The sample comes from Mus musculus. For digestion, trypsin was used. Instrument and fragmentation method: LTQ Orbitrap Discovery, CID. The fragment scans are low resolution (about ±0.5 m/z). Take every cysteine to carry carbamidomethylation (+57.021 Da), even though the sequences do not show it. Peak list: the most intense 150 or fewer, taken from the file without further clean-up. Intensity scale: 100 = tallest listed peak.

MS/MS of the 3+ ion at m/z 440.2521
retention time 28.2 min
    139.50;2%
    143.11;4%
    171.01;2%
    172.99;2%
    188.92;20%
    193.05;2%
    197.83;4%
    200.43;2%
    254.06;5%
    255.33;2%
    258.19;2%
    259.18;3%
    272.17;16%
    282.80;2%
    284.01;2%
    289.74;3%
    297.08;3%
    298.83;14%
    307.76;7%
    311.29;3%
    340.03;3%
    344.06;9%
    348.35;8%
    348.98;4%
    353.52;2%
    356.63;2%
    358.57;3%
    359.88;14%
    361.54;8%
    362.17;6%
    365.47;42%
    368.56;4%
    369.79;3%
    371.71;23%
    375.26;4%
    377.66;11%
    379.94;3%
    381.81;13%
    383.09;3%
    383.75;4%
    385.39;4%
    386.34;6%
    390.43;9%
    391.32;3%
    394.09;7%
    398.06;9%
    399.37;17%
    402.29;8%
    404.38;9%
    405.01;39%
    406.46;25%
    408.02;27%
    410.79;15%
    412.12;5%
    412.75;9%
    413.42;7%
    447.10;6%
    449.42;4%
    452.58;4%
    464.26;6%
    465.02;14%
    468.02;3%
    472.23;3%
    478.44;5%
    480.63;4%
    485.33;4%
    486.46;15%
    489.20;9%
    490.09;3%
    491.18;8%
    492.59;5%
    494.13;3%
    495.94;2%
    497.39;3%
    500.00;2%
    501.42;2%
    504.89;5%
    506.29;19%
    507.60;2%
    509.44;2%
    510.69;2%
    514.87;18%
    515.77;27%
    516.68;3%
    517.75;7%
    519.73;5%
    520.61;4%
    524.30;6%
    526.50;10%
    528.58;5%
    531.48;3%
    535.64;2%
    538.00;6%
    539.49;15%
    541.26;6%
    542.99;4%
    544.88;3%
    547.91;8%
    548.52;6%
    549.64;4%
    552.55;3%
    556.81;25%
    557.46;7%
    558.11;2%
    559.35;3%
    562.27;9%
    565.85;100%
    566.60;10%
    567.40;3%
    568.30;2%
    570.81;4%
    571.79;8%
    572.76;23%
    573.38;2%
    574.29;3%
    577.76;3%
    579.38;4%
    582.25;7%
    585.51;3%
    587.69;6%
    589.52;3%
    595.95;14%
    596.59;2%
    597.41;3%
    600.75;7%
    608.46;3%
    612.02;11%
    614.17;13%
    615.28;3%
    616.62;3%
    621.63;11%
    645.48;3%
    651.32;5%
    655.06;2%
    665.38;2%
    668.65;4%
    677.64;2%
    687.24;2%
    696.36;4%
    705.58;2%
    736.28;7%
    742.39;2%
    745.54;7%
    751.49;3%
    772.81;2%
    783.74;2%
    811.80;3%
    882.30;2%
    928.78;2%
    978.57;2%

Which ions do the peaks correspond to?
y2 = 272.17, y4 = 486.46, y5 = 614.17, y6 = 742.39, y6++ = 371.71, y8++ = 465.02, y10++ = 565.85, y10+++ = 377.66, b2 = 188.92, b11++ = 572.76, y9+++ or b7-H2O++ = 344.06, y5 iso1 = 615.28

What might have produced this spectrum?
STTTVSKQTLPR
Conf.: 99%

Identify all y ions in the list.
y2, y4, y5, y6, y8 and y10.

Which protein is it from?
LIM domain-binding protein 3 (Ldb3, Q9JKS4), residues 501 to 512.

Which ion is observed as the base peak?
m/z 565.85 is y10++: the last 10 residues (TTVSKQTLPR), charge 2+.